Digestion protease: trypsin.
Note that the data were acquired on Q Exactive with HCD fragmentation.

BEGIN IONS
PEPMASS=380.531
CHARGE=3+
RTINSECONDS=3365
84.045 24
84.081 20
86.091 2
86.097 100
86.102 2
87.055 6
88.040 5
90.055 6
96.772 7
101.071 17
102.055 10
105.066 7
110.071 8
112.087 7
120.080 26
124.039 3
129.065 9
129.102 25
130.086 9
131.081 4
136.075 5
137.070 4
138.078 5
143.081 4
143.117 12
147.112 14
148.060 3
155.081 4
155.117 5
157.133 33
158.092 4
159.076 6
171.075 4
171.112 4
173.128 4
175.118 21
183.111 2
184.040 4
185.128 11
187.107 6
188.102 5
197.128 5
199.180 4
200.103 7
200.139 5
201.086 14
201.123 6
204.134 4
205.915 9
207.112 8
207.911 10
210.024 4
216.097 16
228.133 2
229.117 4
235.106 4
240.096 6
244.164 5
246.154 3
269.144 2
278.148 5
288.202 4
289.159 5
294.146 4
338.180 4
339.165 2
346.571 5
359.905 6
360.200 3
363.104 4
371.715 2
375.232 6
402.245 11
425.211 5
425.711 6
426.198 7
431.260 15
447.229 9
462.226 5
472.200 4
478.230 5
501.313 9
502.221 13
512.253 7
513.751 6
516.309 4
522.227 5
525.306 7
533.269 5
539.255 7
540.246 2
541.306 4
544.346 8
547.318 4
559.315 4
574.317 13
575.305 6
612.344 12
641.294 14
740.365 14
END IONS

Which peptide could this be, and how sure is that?
IASQVEEHAR (confidence 99%)

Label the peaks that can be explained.
175.118 -> y1 +R, 246.154 -> y2 +A, 512.253 -> y4 +EH, 641.294 -> y5 +E, 740.365 -> y6 +V, 478.230 -> y8^2+ +SQ, 513.751 -> y9^2+ +A, 185.128 -> b2 +IA, 158.092 -> y1-NH3, 425.711 -> y7-H2O^2+, 426.198 -> y7-NH3^2+, 157.133 -> a2, 244.164 -> a3, 84.045 -> Imm-E-H2O, 86.097 -> Imm-L/I, 101.071 -> Imm-Q, 102.055 -> Imm-E, 110.071 -> Imm-H, 112.087 -> Imm-R-NH3

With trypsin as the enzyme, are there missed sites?
None.

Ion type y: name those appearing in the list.
y1, y2, y4, y5, y6, y8 and y9.

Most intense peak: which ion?
m/z 86.097 = Imm-L/I; the immonium ion of leucine or isoleucine.

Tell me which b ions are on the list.
b2.